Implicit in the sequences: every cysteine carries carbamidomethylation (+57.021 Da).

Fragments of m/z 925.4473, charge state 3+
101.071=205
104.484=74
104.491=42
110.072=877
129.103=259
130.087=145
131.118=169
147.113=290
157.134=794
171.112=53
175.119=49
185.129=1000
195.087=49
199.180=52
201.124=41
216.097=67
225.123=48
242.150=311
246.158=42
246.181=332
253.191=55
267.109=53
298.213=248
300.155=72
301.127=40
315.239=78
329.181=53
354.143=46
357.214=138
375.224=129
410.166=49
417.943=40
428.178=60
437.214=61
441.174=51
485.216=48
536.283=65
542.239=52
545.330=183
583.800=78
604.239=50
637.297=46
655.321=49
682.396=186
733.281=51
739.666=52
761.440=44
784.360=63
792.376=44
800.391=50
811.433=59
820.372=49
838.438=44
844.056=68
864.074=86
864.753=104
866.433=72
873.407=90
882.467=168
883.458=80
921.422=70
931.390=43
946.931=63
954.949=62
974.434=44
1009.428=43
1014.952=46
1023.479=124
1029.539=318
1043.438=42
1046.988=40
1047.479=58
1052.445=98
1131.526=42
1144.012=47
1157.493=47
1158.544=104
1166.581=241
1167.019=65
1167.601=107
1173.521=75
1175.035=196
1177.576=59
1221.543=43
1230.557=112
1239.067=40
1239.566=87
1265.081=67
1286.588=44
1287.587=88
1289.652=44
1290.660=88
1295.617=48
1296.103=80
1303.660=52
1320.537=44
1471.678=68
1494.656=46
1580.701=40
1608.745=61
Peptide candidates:
- ALLQSSEHYEQANHHFAEHGIEVK [99%]
Modifications: none
Precursor mass error: -0.3 ppm
Bond coverage: 19 of 23
Protein match: Dihydrolipoyl dehydrogenase (lpdA_2, A0ABR4RDU7)
Protein positions: 59-82
Taxon: Bordetella bronchiseptica
Neutral mass: 2773.320 Da
Peak annotations:
ion	m/z
Imm-Q	101.071
Imm-H	110.072
y1-H2O	129.103
y1-NH3	130.087
y1	147.113
a2	157.134
internal GI	171.112
b2	185.129
internal HG	195.087
internal QS	216.097
internal LQ	242.150
y2	246.181
internal EH	267.109
b3	298.213
internal GIE	300.155
internal LQS	329.181
internal SEH	354.143
y3-H2O	357.214
y3	375.224
internal EHGI	437.214
internal SSEH	441.174
internal HFAE	485.216
y5	545.330
y10²⁺	583.800
y6	682.396
y14-NH3²⁺	800.391
y7	811.433
a8	838.438
y22³⁺	864.074
b8	866.433
b15²⁺	873.407
y8	882.467
b16²⁺	946.931
y16²⁺	954.949
y17-NH3²⁺	1014.952
y17²⁺	1023.479
y9	1029.539
b18²⁺	1046.988
y19²⁺	1131.526
b20²⁺	1144.012
b10	1158.544
y10	1166.581
y20²⁺	1175.035
y21-NH3²⁺	1230.557
y21²⁺	1239.067
y21²⁺ isotope	1239.566
b22²⁺	1265.081
b11	1286.588
y22²⁺	1295.617
y11	1303.660
b13	1471.678
b14	1608.745

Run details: The sample was obtained from Bordetella bronchiseptica. The study examines how Bordetella species cope with copper excess. Bacteria grown in Stainer-Scholte medium with or without 2 mM CuSO4 were analysed by shotgun proteomics of soluble and insoluble fractions to find copper-induced proteins. Recorded for this sample: material: cells; medium: Stainer-Scholte medium. Proteins were proteolysed with trypsin. Source instrument: Q Exactive.